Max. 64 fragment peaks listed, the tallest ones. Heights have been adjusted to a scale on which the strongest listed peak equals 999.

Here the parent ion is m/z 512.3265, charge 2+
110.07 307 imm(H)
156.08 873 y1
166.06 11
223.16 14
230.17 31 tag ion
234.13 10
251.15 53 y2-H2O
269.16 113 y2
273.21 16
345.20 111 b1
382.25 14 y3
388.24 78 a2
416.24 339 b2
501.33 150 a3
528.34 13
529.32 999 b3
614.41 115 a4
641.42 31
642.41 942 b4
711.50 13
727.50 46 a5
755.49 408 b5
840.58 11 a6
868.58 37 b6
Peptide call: [+229.1629]-DALILLH - 0.99
Chemical formula: C45[13C]4H83N10[15N]O12; Theoretical neutral mass: 1022.6327 Da; Precursor mass error: +5.6 ppm; Share of listed intensity explained: 98%; Bond coverage: 6 of 6; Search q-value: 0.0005; Source protein: Rhodanese domain protein (Dhaf_1225, B8G167); Measured neutral mass: 1022.638 Da; Stretches of unproven order: none

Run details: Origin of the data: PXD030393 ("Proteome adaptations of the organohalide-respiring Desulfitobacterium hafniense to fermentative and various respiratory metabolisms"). Sample: Desulfitobacterium hafniense DCB-2. Conditions of this sample: strain: DCB-2; material: cells; extract: OFF-Gel peptide fraction; fraction: 05. Digestion was done with trypsin. The instrument was Orbitrap Fusion Lumos, and the fragmentation method was HCD.